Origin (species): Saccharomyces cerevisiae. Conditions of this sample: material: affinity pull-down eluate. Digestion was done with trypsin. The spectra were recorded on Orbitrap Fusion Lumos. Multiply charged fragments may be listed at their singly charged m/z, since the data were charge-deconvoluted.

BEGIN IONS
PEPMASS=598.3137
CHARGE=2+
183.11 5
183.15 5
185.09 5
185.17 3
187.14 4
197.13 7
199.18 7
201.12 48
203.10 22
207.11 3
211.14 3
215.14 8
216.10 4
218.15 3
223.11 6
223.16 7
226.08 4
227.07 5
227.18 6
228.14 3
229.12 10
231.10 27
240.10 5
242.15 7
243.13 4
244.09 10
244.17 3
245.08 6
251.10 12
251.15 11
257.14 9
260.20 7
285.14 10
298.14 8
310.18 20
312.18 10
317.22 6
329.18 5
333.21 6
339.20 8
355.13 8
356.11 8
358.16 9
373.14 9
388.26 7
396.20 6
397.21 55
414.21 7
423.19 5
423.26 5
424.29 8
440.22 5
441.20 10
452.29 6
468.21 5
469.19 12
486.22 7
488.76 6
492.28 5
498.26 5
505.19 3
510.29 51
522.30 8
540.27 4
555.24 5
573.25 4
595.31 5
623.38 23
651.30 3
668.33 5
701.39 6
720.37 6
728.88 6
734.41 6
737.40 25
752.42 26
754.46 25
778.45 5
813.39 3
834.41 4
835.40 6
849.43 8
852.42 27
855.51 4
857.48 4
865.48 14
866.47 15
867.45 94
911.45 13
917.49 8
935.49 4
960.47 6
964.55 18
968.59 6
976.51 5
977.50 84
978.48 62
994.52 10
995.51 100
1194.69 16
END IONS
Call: SLQDEILSYK
Reliability: firm, 99%
Other possibilities: nothing close
Modified residues: none | Calculated monoisotopic mass: 1194.6132 Da | Bonds covered: 7 of 9 | Neutral mass: 1194.613 Da
Assignments: b(2)-H2O = 183.11 | internal IL-CO = 199.18 | b(2) = 201.12 | internal EI-CO = 215.14 | internal QD-CO = 216.10 | internal SY-CO = 223.11 | internal DE-H2O = 227.07 | internal IL = 227.18 | internal LQ = 242.15 | internal EI = 243.13 | internal QD = 244.09 | internal DE = 245.08 | internal SY = 251.10 | y(2) = 310.18 | b(3) = 329.18 | internal QDE-H2O = 355.13 | internal DEI = 358.16 | internal QDE = 373.14 | y(3) = 397.21 | internal LQDE = 486.22 | y(4)-H2O = 492.28 | y(8)^2 = 498.26 | y(4) = 510.29 | b(5)-H2O = 555.24 | b(5) = 573.25 | y(5) = 623.38 | b(6)-H2O = 668.33 | y(6)-H2O = 734.41 | y(6) = 752.42 | y(7)-H2O = 849.43 | y(7) = 867.45 | y(8)-H2O = 977.50 | y(8)-NH3 = 978.48 | y(8) = 995.51